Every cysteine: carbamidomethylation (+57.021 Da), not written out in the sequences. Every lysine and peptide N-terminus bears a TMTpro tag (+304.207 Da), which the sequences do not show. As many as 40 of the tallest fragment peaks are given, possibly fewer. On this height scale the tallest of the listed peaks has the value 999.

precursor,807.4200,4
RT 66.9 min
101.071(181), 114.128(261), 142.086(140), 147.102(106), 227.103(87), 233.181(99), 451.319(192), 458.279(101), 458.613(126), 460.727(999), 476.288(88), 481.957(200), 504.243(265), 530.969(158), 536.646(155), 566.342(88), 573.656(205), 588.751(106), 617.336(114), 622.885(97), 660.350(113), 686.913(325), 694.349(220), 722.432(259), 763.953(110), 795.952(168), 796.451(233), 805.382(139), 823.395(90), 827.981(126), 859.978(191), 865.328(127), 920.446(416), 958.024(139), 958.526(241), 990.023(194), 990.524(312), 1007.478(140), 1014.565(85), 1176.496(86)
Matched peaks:
y1: 451.319
y2: 694.349
y3: 823.395
y4: 920.446
y4++: 460.727
y5: 1007.478
y5++: 504.243
b4++: 566.342
b5++: 622.885
b6++: 686.913
b6+++: 458.279
b7++: 722.432
b7+++: 481.957
b8++: 795.952
b8+++: 530.969
b9++: 859.978
b9+++: 573.656
b10+++: 617.336
b11++: 990.023
b11+++: 660.350
y3-H2O: 805.382
internal-PE: 227.103
imm Q: 101.071
b6+++ M+1: 458.613
b8++ M+1: 796.451
b11++ M+1: 990.524
Possible sequences:
- KHQELQAM(+15.99)QMELQSPEY(+79.97)K (98%)
Modified residues: oxidation on M8 and phosphorylation on Y17
Chemical formula: C119[13C]21H228N29[15N]6O44PS2
Monoisotopic mass: 3225.6385 Da
Mass error: +3.8 ppm
Explained intensity: 75%
Bond coverage: 13 of 17

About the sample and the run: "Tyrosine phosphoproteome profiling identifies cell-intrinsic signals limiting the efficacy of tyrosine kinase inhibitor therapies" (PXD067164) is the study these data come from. The sample originates from Homo sapiens. Digest: trypsin. Fragmentation by HCD; spectra measured on Orbitrap Exploris 480.